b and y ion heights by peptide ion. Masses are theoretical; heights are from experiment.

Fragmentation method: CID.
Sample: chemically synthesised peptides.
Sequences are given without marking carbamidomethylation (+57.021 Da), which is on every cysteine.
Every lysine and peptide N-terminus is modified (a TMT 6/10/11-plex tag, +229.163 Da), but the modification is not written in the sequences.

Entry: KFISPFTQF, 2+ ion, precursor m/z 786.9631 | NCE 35
294.145 3 y2+
395.193 4 y3+
467.810 20 b4++
516.336 2 b5++
542.261 1 y4+
587.428 13 b1+
589.871 27 b6++
639.314 35 y5+
640.394 48 b7++
704.424 100 b8++
726.346 13 y6+
734.497 13 b2+
847.581 30 b3+
934.613 56 b4+
986.498 2 y8+
1178.734 16 b6+
1279.781 15 b7+

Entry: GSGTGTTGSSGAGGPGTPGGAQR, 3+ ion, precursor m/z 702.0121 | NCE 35
244.632 1 y5++
293.159 3 y6++
303.178 4 y2+
343.683 3 y7++
372.193 2 y8++
374.215 1 y3+
420.720 14 y9++
431.236 5 y4+
449.230 13 y10++
477.741 9 y11++
488.258 6 y5+
513.260 3 y12++
532.293 7 b4+
541.771 9 y13++
585.310 76 y6+
589.314 5 b5+
628.803 6 y15++
657.313 8 y16++
686.358 100 y7+
690.362 67 b6+
743.379 3 y8+
758.361 3 y18++
786.872 5 y19++
791.410 5 b7+
837.396 1 y20++
840.432 14 y9+
848.431 2 b8+
865.906 2 y21++
897.454 8 y10+
909.422 1 y22++
935.463 4 b9+
954.475 10 y11+
1022.495 2 b10+
1025.512 1 y12+
1079.517 1 b11+
1082.534 3 y13+
1150.554 7 b12+
1207.575 6 b13+
1264.597 12 b14+

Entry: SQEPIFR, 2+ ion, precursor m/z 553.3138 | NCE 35
175.119 12 y1+
317.202 10 b1+
322.187 4 y2+
445.261 19 b2+
532.324 91 y4+
574.303 100 b3+
661.367 7 y5+
671.356 10 b4+
784.440 59 b5+
789.425 7 y6+
931.509 31 b6+

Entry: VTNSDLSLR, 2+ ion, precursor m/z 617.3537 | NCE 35
175.119 14 y1+
288.203 14 y2+
375.235 14 y3+
430.286 10 b2+
603.346 3 y5+
859.472 55 b6+
946.504 48 b7+
1059.588 100 b8+

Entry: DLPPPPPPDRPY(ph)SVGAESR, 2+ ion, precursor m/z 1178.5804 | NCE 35
345.197 12 b1+
458.281 20 b2+
519.252 4 y5+
555.334 8 b3+
601.272 5 y10++
618.321 4 y6+
652.387 3 b4+
705.353 1 y7+
707.312 2 y12++
749.440 4 b5+
755.838 4 y13++
804.364 22 y14++
826.408 1 b12++
846.492 3 b6+
852.891 45 y15++
869.924 1 b13++
901.417 82 y16++
919.458 3 b14++
943.545 6 b7+
947.969 4 b15++
948.382 11 y8+
949.943 68 y17++
983.487 3 b16++
1006.485 100 y18++
1040.598 2 b8+
1045.435 10 y9+
1048.009 4 b17++
1091.525 5 b18++
1155.625 38 b9+
1201.536 34 y10+
1311.726 7 b10+
1316.563 2 y11+
1413.616 4 y12+
1510.669 6 y13+
1607.721 9 y14+
1704.774 13 y15+
1801.827 16 y16+
1837.909 2 b14+
1898.880 20 y17+